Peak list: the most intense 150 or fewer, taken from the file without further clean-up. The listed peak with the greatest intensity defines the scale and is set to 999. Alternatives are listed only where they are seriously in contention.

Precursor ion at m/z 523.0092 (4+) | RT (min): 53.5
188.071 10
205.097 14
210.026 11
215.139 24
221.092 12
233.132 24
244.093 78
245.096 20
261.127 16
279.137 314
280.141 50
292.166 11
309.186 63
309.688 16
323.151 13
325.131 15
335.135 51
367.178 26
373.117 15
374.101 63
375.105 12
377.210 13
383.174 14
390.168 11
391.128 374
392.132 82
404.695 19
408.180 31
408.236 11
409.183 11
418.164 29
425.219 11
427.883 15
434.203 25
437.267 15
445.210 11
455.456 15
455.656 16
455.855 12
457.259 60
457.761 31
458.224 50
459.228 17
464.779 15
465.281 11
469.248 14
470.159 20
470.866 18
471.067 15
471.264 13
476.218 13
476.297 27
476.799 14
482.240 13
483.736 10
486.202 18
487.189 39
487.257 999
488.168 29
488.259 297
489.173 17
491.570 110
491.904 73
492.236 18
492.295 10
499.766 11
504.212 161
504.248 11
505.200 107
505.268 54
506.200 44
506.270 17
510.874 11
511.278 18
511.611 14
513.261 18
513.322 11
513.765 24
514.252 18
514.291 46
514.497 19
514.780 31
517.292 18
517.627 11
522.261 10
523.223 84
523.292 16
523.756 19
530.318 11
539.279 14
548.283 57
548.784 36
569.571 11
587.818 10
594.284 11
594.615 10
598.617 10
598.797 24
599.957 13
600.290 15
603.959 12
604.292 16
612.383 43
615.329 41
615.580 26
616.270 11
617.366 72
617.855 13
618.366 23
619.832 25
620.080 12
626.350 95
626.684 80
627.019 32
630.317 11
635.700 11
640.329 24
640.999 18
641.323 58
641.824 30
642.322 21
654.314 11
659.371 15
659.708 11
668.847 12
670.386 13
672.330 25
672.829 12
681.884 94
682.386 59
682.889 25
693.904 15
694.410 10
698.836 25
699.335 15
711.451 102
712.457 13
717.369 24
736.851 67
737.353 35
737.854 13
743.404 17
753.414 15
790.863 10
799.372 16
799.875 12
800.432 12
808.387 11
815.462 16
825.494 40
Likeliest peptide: YKSISNDWEDHLAVKHF [90%]
Monoisotopic mass: 2088.0065 Da
Cleavages seen: 5 of 16
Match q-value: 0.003
From protein: Histidine kinase/HSP90-like ATPase domain-containing protein (CHLRE_09g386750v5, A8J1U1)
Species: Chlamydomonas reinhardtii
Precursor neutral mass: 2088.008 Da
Peaks accounted for: 292.166: b2 | 404.695: b7^2 | 427.883: y10^3 | 539.279: y9-H2O^2 | 548.283: y9^2 | 548.784: y9^2 13C | 599.957: y15^3 | 600.290: y15^3 13C | 641.323: y10^2 | 641.824: y10^2 13C | 642.322: y10^2 13C2 | 698.836: y11^2 | 699.335: y11^2 13C | 790.863: y13-NH3^2 | 799.372: y13^2 | 799.875: y13^2 13C | 808.387: b7

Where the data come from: The origin of the sample is Chlamydomonas reinhardtii. Sample details: run type: fraction series; strain: UTEX 90; material: whole-cell native extract; treatment: DSSO crosslinking (0.5 mM, 1 hour); extract: size exclusion chromatography fraction of native extract; fraction: SEC fraction 16. For digestion, chymotrypsin was used. Run on Orbitrap Fusion Lumos, fragmented with CID.